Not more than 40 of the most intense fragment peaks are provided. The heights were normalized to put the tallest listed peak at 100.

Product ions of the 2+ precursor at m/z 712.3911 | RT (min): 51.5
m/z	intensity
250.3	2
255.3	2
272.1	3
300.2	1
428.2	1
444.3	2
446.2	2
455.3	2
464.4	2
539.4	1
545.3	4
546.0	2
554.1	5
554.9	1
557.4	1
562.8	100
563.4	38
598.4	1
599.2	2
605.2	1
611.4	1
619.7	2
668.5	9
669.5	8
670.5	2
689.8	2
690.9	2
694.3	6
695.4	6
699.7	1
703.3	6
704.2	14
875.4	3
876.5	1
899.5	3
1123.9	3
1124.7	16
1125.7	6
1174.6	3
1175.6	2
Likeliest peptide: WLPQNDLLGHPK(+6) (prob. 50%) / WIPQNDLLGHPK(+6) (prob. 50%)
I/L variants: identical fragment masses.
Annotation (first sequence): 250.3 -> y2; 272.1 -> a2; 300.2 -> b2; 444.3 -> y4; 539.4 -> y5-H2O; 557.4 -> y5; 562.8 -> y10++; 704.2 -> parent-NH3++; 899.5 -> y8; 1124.7 -> y10; 1125.7 -> y10 iso1; 1174.6 -> b10; 1175.6 -> b10 iso1

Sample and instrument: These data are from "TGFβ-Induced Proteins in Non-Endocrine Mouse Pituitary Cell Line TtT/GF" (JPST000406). This sample is of Mus musculus origin. Enzyme: trypsin. Instrument of acquisition: LTQ Orbitrap. Fragment tolerance: 0.5 m/z.